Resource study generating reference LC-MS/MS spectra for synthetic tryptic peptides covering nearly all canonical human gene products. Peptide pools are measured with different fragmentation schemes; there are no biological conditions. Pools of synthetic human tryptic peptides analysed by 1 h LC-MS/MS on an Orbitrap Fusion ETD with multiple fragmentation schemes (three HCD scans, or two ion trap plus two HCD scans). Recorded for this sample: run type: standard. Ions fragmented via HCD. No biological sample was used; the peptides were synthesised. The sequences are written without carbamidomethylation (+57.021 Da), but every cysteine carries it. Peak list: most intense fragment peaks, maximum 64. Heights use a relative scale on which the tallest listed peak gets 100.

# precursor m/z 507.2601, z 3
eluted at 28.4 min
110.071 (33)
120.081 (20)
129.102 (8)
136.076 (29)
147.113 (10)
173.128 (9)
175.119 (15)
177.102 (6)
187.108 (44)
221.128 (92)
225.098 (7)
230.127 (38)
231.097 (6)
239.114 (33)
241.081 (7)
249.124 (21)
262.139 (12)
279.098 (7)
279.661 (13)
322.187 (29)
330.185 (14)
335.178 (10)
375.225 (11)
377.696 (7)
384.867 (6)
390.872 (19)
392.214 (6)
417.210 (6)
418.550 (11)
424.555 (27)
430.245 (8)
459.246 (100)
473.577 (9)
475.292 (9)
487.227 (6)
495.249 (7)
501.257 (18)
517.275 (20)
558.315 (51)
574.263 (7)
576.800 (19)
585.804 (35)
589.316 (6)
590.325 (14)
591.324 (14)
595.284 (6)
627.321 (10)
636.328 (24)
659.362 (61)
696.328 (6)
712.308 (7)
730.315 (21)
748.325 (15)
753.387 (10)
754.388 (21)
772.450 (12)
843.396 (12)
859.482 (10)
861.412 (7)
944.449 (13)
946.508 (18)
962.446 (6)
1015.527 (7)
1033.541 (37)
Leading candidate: TFTHSSSLTVHFR
Match probability: 99%
Also possible: nothing close
Modified residues: none
Share of listed intensity explained: 75%
Bond coverage: 12 of 12
Observed mass: 1518.758 Da
Order not fixed by the main ion series: none
Labelled peaks: imm. H = 110.071; imm. F = 120.081; y1 = 175.119; a2 = 221.128; internal HS = 225.098; y3++ = 230.127; internal TH = 239.114; b2 = 249.124; y4++ = 279.661; y2 = 322.187; y5++ = 330.185; y10+++ = 390.872; y11+++ = 424.555; y7++ = 430.245; y3 = 459.246; y12+++ = 473.577; b4 = 487.227; parent-H2O+++ = 501.257; y9++ = 517.275; y4 = 558.315; b5 = 574.263; y10-H2O++ = 576.800; y10++ = 585.804; y11-H2O++ = 627.321; y11++ = 636.328; y5 = 659.362; b7-H2O = 730.315; b7 = 748.325; y6 = 772.450; b8-H2O = 843.396; y7 = 859.482; b8 = 861.412; b9-H2O = 944.449; y8 = 946.508; y9-H2O = 1015.527; y9 = 1033.541